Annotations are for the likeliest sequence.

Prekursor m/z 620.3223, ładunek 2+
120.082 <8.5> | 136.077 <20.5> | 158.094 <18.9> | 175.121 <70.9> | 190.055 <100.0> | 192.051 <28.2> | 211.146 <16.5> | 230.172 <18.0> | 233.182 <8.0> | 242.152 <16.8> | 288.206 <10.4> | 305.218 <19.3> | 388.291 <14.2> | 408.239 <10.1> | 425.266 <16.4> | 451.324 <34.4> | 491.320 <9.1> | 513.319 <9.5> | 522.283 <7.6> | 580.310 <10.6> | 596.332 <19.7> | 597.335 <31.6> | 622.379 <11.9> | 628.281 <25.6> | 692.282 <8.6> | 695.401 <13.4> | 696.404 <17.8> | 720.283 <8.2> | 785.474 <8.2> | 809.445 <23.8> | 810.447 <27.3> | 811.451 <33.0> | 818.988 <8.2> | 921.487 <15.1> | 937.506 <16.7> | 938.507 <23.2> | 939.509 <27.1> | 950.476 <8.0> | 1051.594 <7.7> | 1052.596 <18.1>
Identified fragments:
190.055  b(1)
175.121  y(1)
809.445  y(7)
596.332  y(5)
158.094  y(1)-NH3
937.506  y(8)
425.266  y(3)
695.401  y(6)
580.310  b(5)-CH4SO
288.206  y(2)
408.239  y(3)-NH3
522.283  y(4)-NH3
Assignment: (+42.01)-M(+15.99)IQNVGNHLR
Estimated confidence: confident
Modified residues: acetylation on the N-terminus and oxidation on M1 | Elemental formula: C51H86N18O16S | Calculated mass: 1238.6190 Da | Error: +8.9 ppm | Backbone bonds with an ion: 8 of 9 | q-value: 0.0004

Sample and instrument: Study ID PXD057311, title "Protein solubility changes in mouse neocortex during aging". Organism: Mus musculus. The sample: run type: fraction series; material: neocortex; fraction: basic pH fraction 30. The digest was prepared with trypsin. Spectra were recorded on Orbitrap Exploris 480 using HCD fragmentation.